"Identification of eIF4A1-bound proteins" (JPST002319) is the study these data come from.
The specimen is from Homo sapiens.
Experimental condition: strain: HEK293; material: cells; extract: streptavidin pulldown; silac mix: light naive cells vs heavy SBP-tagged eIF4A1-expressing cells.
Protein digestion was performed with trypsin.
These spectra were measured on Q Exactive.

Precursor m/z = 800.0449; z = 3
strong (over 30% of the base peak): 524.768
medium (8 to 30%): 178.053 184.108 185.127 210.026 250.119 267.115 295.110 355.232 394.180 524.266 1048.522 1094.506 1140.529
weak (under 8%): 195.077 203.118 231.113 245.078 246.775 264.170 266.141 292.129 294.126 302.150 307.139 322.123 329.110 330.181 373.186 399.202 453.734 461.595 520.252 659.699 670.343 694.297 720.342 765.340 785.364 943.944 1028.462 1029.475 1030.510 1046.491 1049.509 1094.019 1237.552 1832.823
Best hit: NPPGFAFVEFEDPR(+10.01)DAEDAVR(+10.01)
Conf.: highly likely
Molecular formula: C94[13C]12H152N20[15N]8O35
Precursor mass error: -0.5 ppm
Explained intensity: 55%
Protein: Serine/arginine-rich splicing factor 7 (SRSF7, Q16629)
Position in protein: 45-65
Species: Homo sapiens
Neutral mass: 2397.113 Da
Order taken from the database: N1-P2, P3-E9, F10-D12, P13-R14, A16-D18, A19-V20
Explained peaks: 524.768: y9 2+; 355.232: y3; 1048.522: y9; 185.127: y1; 184.108: a2; 1030.510: y9-H2O; 302.150: int PGF; 785.364: y7; 1094.019: y19 2+; 670.343: y6; 373.186: int PGFA; 720.342: y12 2+; 520.252: int PGFAF; 264.170: int PR(+10.01); 399.202: int PPGF; 292.129: b3-NH3; 245.078: int ED; 195.077: b2-NH3